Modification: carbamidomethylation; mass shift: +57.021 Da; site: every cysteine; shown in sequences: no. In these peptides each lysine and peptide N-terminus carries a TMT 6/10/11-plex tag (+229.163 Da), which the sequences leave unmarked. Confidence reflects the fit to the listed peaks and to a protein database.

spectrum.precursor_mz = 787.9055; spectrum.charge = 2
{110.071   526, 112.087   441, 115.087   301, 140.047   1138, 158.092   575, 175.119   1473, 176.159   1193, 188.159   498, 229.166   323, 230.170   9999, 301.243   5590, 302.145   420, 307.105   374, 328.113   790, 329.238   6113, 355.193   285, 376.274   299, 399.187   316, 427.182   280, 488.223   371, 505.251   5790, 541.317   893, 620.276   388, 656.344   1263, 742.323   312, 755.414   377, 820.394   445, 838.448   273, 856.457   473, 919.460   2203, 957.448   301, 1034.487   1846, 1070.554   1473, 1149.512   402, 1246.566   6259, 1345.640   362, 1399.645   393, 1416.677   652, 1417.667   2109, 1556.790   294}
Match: VPDDVTVDWSGR
Confidence in the match: near certain
Lower-ranked matches: n/a
Precursor mass error: +1.6 ppm; Backbone bonds with an ion: 9 of 11; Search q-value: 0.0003; Organism: Nematostella vectensis; Measured neutral mass: 1573.796 Da; Order not fixed by the main ion series: W9-G11
Ion assignments:
ion	m/z
y1	175.119
y4	505.251
y5	620.276
y7	820.394
y8	919.460
y9	1034.487
y10	1149.512
y11	1246.566
b1	329.238
b3	541.317
b4	656.344
b5	755.414
b6	856.457
b8	1070.554
y1-NH3	158.092
y3-NH3	302.145
y4-NH3	488.223
b6-H2O	838.448
a1	301.243
int PDD	328.113
int PDDV	427.182
imm(R-NH3)	112.087
tag ion	230.170

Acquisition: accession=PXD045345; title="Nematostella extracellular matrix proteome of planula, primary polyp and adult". The specimen is from Nematostella vectensis. The sample: material: decellularized mesoglea (extracellular matrix). Cleavage enzyme: trypsin. What were the spectra measured on? Q Exactive.